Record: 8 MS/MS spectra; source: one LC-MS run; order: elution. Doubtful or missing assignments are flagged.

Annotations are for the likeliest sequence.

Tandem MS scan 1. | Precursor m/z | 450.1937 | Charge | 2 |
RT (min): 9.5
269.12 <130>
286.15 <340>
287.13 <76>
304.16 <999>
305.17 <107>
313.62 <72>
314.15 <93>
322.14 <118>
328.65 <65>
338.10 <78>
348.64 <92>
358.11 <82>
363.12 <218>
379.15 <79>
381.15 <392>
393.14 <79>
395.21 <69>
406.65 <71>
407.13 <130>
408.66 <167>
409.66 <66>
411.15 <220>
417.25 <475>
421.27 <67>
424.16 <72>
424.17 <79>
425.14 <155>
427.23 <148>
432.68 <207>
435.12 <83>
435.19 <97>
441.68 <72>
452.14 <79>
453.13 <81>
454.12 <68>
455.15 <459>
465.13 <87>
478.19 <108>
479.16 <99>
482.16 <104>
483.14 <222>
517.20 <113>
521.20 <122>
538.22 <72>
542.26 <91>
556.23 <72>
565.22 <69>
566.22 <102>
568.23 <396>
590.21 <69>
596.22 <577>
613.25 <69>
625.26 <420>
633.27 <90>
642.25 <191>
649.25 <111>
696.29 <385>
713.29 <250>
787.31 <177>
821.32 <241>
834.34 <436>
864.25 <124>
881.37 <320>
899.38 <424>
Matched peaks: y2-18 = 286.15; y2-17 = 287.13; y2 = 304.16; y5-17^2+ = 313.62; y5^2+ = 322.14; y6-18^2+ = 348.64; y3 = 417.25; prec-17^2+ = 441.68; b5-18 = 465.13; b5 = 483.14; y4-18 = 538.22; y4 = 556.23; a6 = 568.23; b6 = 596.22; y5-18 = 625.26; y6-18 = 696.29; prec = 899.38
Peptide: GQASDIER plus an aluminium ion in place of three protons (+23.958 Da), site not determined (confidence 90%)
Neutral mass: 898.373 Da

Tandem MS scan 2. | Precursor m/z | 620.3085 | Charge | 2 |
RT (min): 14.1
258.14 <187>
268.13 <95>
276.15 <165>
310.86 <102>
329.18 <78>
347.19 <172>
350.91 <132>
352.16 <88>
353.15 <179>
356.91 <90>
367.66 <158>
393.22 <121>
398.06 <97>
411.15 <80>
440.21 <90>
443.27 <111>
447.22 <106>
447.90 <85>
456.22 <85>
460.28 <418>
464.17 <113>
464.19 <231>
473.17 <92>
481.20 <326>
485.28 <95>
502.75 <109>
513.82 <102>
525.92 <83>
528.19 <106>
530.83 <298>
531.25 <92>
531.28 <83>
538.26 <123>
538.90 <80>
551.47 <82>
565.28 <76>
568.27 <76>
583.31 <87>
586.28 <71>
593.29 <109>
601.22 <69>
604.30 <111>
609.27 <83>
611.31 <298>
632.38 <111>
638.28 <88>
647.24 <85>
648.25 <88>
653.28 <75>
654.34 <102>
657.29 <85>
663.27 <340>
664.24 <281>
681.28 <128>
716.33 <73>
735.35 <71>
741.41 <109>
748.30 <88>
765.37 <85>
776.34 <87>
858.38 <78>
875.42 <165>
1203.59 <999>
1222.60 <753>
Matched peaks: y2-18 = 258.14; y2 = 276.15; y3-18 = 329.18; y3 = 347.19; b8^2+ = 447.22; y4 = 460.28; b4 = 481.20; a6 = 653.28; b6-18 = 663.27; b6-17 = 664.24; b6 = 681.28; y7-18 = 741.41; b8-18 = 875.42
Peptide: QAKEEAVLAEK with an aluminium ion in place of three protons (+23.958 Da); the site is not settled (confidence 90%)
Neutral mass: 1238.602 Da

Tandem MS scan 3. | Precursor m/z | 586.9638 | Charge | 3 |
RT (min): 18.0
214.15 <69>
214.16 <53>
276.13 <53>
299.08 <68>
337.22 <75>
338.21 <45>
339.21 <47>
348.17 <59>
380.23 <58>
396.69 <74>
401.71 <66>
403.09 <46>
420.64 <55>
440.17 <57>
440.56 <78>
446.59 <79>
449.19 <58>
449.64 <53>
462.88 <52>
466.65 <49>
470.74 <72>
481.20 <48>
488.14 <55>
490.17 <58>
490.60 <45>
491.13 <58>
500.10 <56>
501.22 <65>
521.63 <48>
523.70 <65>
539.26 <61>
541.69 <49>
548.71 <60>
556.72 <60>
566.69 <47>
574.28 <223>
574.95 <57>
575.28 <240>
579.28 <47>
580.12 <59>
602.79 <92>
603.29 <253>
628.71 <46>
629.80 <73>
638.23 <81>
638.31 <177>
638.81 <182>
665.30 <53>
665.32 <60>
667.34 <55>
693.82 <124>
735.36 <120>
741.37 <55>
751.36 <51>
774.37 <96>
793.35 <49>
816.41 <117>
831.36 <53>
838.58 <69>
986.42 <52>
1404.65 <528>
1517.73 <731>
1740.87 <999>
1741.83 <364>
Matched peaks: a2 = 214.16; b3-18 = 337.22; b3-17 = 338.21; b8-18^2+ = 401.71; y9^2+ = 574.28; y10^2+ = 602.79; y11-17^2+ = 629.80; y11^2+ = 638.31; y11^2+ isotope = 638.81; b12-17^2+ = 665.32; y12-18^2+ = 693.82; y5 = 735.36; y6-18 = 774.37; y12 = 1404.65; y13 = 1517.73
Peptide: QLLEAGAHFGH(+57.02)QTHR (confidence 20%); or QLLEAGAHFGHQTH(+57.02)R (confidence 10%); or QLLEAGAH(+57.02)FGHQTHR (confidence 10%)
Positional isomers that this scan does not fully resolve.
Neutral mass: 1757.870 Da

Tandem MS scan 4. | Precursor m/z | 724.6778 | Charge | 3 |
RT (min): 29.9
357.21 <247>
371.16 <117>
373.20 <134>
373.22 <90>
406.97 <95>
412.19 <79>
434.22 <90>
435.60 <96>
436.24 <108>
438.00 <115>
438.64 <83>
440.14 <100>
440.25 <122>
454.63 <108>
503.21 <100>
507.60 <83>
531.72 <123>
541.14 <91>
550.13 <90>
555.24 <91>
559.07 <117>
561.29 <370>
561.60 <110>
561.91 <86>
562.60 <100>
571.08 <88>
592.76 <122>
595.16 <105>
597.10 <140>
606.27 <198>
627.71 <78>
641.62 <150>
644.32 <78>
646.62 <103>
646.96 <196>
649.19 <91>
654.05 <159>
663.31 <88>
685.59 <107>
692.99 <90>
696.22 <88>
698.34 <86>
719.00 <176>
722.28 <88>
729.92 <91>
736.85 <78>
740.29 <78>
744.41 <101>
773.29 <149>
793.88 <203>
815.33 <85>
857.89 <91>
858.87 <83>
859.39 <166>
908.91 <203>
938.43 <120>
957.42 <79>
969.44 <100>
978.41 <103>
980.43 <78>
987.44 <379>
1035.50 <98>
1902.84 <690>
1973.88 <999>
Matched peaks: b4 = 357.21; y3 = 373.20; b5-18 = 440.25; y5 = 561.29; b7 = 644.32; y6 = 698.34; prec-17^3+ = 719.00; y16^2+ = 857.89; y19^2+ = 987.44; y18 = 1902.84; y19 = 1973.88
Peptide: VVASTEGGMDIEDVAHSTPEK (confidence 75%)
Neutral mass: 2171.012 Da

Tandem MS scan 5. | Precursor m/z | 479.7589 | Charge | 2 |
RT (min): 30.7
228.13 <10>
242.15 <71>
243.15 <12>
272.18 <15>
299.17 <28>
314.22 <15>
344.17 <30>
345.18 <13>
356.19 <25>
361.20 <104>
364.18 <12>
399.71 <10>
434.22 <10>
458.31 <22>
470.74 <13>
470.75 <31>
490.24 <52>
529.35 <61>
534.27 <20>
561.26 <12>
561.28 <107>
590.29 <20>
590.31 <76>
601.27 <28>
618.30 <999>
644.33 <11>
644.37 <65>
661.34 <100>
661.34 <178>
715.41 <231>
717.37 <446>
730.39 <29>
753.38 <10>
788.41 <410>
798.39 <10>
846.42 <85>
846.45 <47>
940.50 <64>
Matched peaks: int. AVG = 228.13; b3 = 242.15; int. AVGA = 299.17; y2-17 = 344.17; y2 = 361.20; prec-18^2+ = 470.75; y3 = 490.24; y4 = 561.28; y5-17 = 601.27; y5 = 618.30; y6 = 717.37; y7 = 788.41
Peptide: GLAVGAEWR (confidence 99%)
Formula: C43H67N13O12
Precursor mass error: +0.0 ppm
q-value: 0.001
Neutral mass: 957.503 Da
Termini: one end was not made by the enzyme

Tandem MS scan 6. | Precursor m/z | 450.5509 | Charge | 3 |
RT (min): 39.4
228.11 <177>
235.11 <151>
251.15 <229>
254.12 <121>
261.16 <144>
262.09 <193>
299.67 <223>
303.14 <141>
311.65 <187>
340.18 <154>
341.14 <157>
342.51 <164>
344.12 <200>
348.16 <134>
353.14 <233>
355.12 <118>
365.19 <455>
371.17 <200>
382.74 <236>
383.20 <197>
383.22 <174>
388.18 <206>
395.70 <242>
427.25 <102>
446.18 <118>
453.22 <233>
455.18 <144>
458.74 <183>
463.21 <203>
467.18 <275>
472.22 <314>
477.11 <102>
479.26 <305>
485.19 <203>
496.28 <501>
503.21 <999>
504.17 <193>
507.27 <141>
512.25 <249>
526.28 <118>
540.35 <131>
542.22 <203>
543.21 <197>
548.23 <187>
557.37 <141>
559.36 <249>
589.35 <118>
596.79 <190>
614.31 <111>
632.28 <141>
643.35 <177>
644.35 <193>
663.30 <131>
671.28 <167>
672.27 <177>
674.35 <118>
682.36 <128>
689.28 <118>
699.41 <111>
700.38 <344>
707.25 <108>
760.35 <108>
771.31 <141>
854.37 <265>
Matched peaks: y3-18 = 365.19; y3 = 383.20; b4 = 388.18; int. SKDD = 446.18; y4-17 = 479.26; b5-18 = 485.19; y4 = 496.28; b5 = 503.21; y5 = 643.35; b7-18 = 689.28; y6 = 700.38; b8 = 854.37
Peptide: GSKDDFGFIHNL (confidence 99%)
Formula: C61H88N16O19
Precursor mass error: -7.6 ppm
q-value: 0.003
Neutral mass: 1348.631 Da
Termini: one end was not made by the enzyme

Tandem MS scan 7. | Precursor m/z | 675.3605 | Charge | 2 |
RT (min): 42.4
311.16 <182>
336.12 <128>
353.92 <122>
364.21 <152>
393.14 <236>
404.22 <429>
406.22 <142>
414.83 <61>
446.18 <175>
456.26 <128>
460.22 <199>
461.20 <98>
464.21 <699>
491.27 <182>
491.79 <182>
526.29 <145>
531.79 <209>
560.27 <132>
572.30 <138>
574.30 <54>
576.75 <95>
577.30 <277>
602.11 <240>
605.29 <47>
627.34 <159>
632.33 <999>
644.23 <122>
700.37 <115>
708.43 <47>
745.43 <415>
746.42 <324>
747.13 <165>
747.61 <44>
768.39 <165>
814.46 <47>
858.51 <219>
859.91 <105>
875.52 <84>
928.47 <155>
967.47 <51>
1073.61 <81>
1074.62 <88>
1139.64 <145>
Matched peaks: int. GYD = 336.12; y7-18^2+ = 364.21; b4 = 393.14; y4 = 404.22; a6 = 577.30; b6 = 605.29; y6 = 632.33; b7-18 = 700.37; y7 = 745.43; y8 = 858.51; b9-18 = 928.47
Peptide: GGYDVLILDTAGR (confidence 85%)
Formula: C59H96N16O20
Precursor mass error: +5.8 ppm
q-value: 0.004
Neutral mass: 1348.706 Da
Termini: one end was not made by the enzyme

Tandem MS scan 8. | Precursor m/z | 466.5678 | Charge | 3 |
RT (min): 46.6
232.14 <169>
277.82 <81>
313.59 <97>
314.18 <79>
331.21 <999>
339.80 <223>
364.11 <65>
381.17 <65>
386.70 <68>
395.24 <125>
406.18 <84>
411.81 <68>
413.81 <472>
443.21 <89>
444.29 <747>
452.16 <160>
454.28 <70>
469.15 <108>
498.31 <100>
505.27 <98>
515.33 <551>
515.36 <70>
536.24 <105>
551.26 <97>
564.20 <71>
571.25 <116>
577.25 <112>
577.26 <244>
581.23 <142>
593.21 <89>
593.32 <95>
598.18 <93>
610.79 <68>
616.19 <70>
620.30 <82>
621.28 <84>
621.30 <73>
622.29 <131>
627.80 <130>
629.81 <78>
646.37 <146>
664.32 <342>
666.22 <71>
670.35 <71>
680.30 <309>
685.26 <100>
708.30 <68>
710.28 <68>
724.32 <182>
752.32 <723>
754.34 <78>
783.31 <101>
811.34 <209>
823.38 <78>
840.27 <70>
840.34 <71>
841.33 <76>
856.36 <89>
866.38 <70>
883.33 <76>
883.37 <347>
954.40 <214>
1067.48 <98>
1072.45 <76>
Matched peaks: y2 = 232.14; y3-17 = 314.18; y3 = 331.21; y4 = 444.29; y5 = 515.33; b6 = 621.28; y6 = 646.37; a7 = 724.32; b7 = 752.32; b8 = 883.37; b9 = 954.40; b10 = 1067.48
Peptide: VIATPDMMALVGR, carrying an aluminium ion in place of three protons (+23.958 Da) at an undetermined site (confidence 90%)
Neutral mass: 1396.682 Da

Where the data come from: Material from Caulobacter vibrioides NA1000 was analysed. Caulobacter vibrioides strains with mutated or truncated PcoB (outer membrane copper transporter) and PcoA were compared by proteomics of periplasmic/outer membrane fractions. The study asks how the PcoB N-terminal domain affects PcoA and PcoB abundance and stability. Experimental condition: strain: NA1000; medium: PYE. The digest was prepared with trypsin. Which instrument? timsTOF Pro.